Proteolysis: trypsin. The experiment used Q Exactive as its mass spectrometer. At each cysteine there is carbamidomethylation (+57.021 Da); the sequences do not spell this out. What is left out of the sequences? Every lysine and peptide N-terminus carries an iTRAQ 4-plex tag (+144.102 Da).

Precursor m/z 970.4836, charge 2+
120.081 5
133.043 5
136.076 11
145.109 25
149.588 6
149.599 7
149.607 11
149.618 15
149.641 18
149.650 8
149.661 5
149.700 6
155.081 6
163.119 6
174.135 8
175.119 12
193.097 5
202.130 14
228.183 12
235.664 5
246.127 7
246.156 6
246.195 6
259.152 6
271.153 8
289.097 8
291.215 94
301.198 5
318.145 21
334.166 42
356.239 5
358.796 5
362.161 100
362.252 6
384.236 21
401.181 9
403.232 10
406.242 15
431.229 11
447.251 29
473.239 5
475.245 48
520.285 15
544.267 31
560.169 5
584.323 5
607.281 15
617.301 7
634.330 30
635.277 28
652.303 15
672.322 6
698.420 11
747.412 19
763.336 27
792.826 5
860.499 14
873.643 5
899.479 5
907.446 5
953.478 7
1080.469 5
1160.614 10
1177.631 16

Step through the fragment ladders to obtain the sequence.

The precursor has m/z 970.4836 and charge 2+, which gives a neutral mass of 1938.953 Da.

y ions read from the C-terminal end; the starting point is water plus a proton (19.018):
y1 291.215: +272.197 = K(+144.10)
y2 406.242: +115.027 = D
y3 520.285: +114.043 = N
y4 634.330: +114.045 = N
y5 747.412: +113.082 = L/I
y6 860.499: +113.087 = L/I
y 1177.631: +317.132 = possibly M + W
End of the y ladder to MH+: 762.33 = a gap, left open

Beginning at a proton (1.007), read the b ions from the N-terminus:
b1 202.130: +201.123 = G with the terminal +144.10
b2 362.161: +160.031 = C(+57.02)
b3 475.245: +113.084 = L/I
b4 635.277: +160.032 = C(+57.02)
b5 763.336: +128.059 = Q
b 1080.469: +317.133 = possibly M + W

That gives GCLCQ{317.133}LLNNDK; these steps do not settle the rest. Each L may be isoleucine.

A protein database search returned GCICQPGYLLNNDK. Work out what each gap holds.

The gap of 317.133 is PGY, calculated 317.138.
The whole peptide comes to 1938.954 Da, against 1938.953 measured.

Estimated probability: 0.99
Peak assignments: 133.04 -> C(cam) immonium, 136.08 -> Y immonium, 145.11 -> intact tag, 155.08 -> int PG, 174.14 -> a1, 202.13 -> b1, 289.10 -> int CQ, 291.22 -> y1, 318.15 -> int PGY, 334.17 -> a2, 362.16 -> b2, 406.24 -> y2, 431.23 -> int PGYL, 447.25 -> a3, 475.25 -> b3, 520.29 -> y3, 607.28 -> a4, 617.30 -> y4-NH3, 634.33 -> y4, 635.28 -> b4, 747.41 -> y5, 763.34 -> b5, 860.50 -> y6, 1080.47 -> b8, 1160.61 -> y9-NH3, 1177.63 -> y9